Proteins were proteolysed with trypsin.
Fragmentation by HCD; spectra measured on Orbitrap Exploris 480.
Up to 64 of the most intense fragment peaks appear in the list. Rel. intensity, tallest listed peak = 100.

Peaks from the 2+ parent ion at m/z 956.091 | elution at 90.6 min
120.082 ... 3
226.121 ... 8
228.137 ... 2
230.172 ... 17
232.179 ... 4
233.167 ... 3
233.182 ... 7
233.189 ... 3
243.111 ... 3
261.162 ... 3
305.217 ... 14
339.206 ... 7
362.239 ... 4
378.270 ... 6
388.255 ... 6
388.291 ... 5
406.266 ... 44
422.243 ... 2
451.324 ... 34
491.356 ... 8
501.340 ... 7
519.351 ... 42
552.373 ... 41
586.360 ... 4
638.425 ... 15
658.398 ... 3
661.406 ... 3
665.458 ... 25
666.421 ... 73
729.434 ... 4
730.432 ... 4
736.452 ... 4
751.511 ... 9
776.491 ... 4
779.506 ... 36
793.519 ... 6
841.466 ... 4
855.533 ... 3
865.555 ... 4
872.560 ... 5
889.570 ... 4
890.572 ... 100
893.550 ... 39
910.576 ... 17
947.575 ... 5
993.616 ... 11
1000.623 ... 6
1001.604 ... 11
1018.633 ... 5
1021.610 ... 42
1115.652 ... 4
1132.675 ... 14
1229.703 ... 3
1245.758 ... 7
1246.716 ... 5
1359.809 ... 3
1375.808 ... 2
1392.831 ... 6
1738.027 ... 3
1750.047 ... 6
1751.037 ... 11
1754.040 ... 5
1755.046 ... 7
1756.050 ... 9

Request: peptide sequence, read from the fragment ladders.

The precursor's neutral mass is 1910.167 Da, given m/z 956.091 and charge 2+.

The y series goes from the C-terminus, and its starting value is water plus a proton (19.018):
y1 451.324: +432.306 = K(+304.21)
y2 552.373: +101.049 = T
y3 665.458: +113.085 = L/I
y4 793.519: +128.061 = Q
y5 890.572: +97.053 = P
y6 1018.633: +128.061 = Q
y7 1132.675: +114.042 = N
y8 1245.758: +113.083 = L/I
y9 1392.831: +147.073 = F
From the end of the y ladder to the whole peptide (MH+): 518.34 = a gap that could be L/I + T, after taking off the terminal +304.21

The b ladder begins at 1.007 (a proton) and is read from the N-terminus:
b1 406.266: +405.259 = T with the terminal +304.21
b2 519.351: +113.085 = L/I
b3 666.421: +147.070 = F
b4 779.506: +113.085 = L/I
b5 893.550: +114.044 = N
b6 1021.610: +128.060 = Q
b8 1246.716: +225.106 = a gap that could be P + Q
b9 1359.809: +113.093 = L/I
Last b ion to MH+ minus water: 533.36 = a gap that could be K(+304.21) + T

The peptide comes out as [TMTpro]-TIFINQPQLTK[TMTpro], calculated mass 1910.149 Da. Telling L from I takes more than these masses.

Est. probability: 0.99
Identified fragments:
| m/z | ion |
|---|---|
| 451.324 | y1 +K[TMTpro] |
| 552.373 | y2 +T |
| 665.458 | y3 +L |
| 793.519 | y4 +Q |
| 890.572 | y5 +P |
| 1018.633 | y6 +Q |
| 1132.675 | y7 +N |
| 1245.758 | y8 +I |
| 1392.831 | y9 +F |
| 406.266 | b1 +[TMTpro]-T |
| 519.351 | b2 +I |
| 666.421 | b3 +F |
| 779.506 | b4 +I |
| 893.550 | b5 +N |
| 1021.610 | b6 +Q |
| 1246.716 | b8 +PQ |
| 1359.809 | b9 +L |
| 776.491 | y4-NH3 |
| 872.560 | y5-H2O |
| 1000.623 | y6-H2O |
| 1001.604 | y6-NH3 |
| 1115.652 | y7-NH3 |
| 1375.808 | y9-NH3 |
| 501.340 | b2-H2O |
| 1229.703 | b8-NH3 |
| 378.270 | a1 |
| 491.356 | a2 |
| 638.425 | a3 |
| 751.511 | a4 |
| 865.555 | a5 |
| 993.616 | a6 |
| 947.575 | precursor-NH3^2 |
| 226.121 | internal QP |
| 228.137 | internal IN |
| 233.167 | internal IF-CO |
| 243.111 | internal NQ |
| 261.162 | internal IF |
| 339.206 | internal PQL |
| 120.082 | imm(F) |
| 305.217 | intact tag |